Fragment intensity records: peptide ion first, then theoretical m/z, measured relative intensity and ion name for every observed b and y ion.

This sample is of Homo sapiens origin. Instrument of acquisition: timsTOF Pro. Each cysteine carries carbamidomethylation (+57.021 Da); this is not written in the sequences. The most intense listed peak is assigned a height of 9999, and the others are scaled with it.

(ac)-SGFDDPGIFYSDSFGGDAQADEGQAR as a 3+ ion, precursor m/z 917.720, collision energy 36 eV
> 334.140(5712) = b3
> 431.236(6806) = y4
> 473.223(5043) = y9²⁺
> 559.247(756) = y11²⁺
> 564.194(7392) = b5
> 587.758(6469) = y12²⁺
> 661.246(4453) = b6
> 675.306(9076) = y6
> 718.268(9999) = b7
> 746.343(6723) = y7
> 805.838(6723) = y16²⁺
> 831.352(5795) = b8
> 874.401(5292) = y8
> 945.438(9325) = y9
> 960.903(5795) = y18²⁺
> 978.420(3361) = b9
> 1060.465(756) = y10
> 1094.483(2101) = y21²⁺
> 1117.487(7143) = y11
> 1209.510(4790) = y23²⁺

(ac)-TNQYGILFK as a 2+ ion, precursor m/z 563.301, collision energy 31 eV
> 294.181(6493) = y2
> 386.167(7519) = b3
> 407.265(9999) = y3
> 549.230(6240) = b4
> 577.371(8715) = y5
> 606.252(4272) = b5
> 719.336(3503) = b6
> 740.434(6069) = y6
> 868.493(6664) = y7
> 982.536(2392) = y8

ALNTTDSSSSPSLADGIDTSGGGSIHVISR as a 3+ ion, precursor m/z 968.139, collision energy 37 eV
> 400.219(5190) = b4
> 501.267(5419) = b5
> 611.362(5268) = y5
> 616.294(3969) = b6
> 703.326(6108) = b7
> 728.381(9999) = y15²⁺
> 964.422(5800) = b10
> 969.998(5039) = y20²⁺
> 982.543(1985) = y10
> 1100.546(7402) = y23²⁺
> 1144.062(5952) = y24²⁺
> 1148.507(5571) = b12
> 1170.623(1603) = y12
> 1201.575(6948) = y25²⁺
> 1215.057(5800) = b26²⁺
> 1252.099(6108) = y26²⁺
> 1285.650(5800) = y13
> 1332.628(687) = b14

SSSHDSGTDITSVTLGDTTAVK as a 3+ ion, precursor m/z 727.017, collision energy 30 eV
> 399.162(996) = b4
> 402.727(1577) = y8²⁺
> 418.266(498) = y4
> 437.662(2697) = b9²⁺
> 453.251(1411) = y9²⁺
> 494.204(1950) = b10²⁺
> 514.189(1909) = b5
> 519.314(1535) = y5
> 544.728(519) = b11²⁺
> 588.244(2386) = b12²⁺
> 634.341(1432) = y6
> 637.778(1888) = b13²⁺
> 658.243(975) = b7
> 688.302(2822) = b14²⁺
> 691.362(9999) = y7
> 744.844(1618) = b15²⁺
> 759.290(1515) = b8
> 804.446(3361) = y8
> 874.317(2593) = b9
> 881.392(2137) = b18²⁺
> 905.494(2033) = y9
> 987.401(1203) = b10
> 1004.562(1847) = y10
> 1016.969(1037) = b21²⁺
> 1088.449(1017) = b11
> 1091.594(1349) = y11
> 1175.481(1120) = b12
> 1274.550(498) = b13

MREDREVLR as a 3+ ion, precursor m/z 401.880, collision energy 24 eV
> 288.149(4697) = b2
> 288.203(6132) = y2
> 336.711(6244) = y5²⁺
> 344.663(5248) = b5²⁺
> 387.271(4419) = y3
> 394.225(5468) = y6²⁺
> 409.185(5082) = b6²⁺
> 417.191(5634) = b3
> 458.746(5468) = y7²⁺
> 515.261(9999) = b8²⁺
> 516.314(6630) = y4
> 532.218(4419) = b4

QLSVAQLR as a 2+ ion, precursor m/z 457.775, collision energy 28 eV
> 242.150(4428) = b2
> 288.203(4875) = y2
> 329.182(3332) = b3
> 416.262(5424) = y3
> 428.250(3681) = b4
> 586.367(9999) = y5
> 627.346(4526) = b6